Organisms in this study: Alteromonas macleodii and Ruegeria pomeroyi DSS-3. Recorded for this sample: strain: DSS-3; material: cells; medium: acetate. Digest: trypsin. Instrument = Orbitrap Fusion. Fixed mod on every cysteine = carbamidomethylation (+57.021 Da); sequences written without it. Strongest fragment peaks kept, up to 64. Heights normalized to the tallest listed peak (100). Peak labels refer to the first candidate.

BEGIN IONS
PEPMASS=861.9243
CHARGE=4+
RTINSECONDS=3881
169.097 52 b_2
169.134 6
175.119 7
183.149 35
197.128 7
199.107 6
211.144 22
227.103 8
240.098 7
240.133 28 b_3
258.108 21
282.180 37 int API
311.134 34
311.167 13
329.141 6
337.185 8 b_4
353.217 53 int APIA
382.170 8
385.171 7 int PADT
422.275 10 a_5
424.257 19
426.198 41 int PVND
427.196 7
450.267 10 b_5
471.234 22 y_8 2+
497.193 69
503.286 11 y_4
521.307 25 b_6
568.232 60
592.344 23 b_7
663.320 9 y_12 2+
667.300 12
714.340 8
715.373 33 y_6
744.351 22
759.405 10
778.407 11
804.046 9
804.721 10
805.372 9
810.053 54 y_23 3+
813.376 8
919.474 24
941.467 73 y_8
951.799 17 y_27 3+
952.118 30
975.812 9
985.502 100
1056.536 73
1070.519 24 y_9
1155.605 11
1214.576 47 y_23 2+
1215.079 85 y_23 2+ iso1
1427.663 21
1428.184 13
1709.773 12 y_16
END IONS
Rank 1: APAPIAAPVNDPPMHGAKPADTPSAEPEPDREAK, 90%
PTMs: none; Calculated monoisotopic mass: 3443.6780 Da; Source protein: DUF4177 domain-containing protein (SPO2848, Q5LPK0); Location: 138-171; Observed mass: 3443.668 Da; Residues whose order the peaks leave open: A1-P2, P8-D11, P12-K18, P19-T22, P23-A25, P27-E28, P29-D30, R31-K34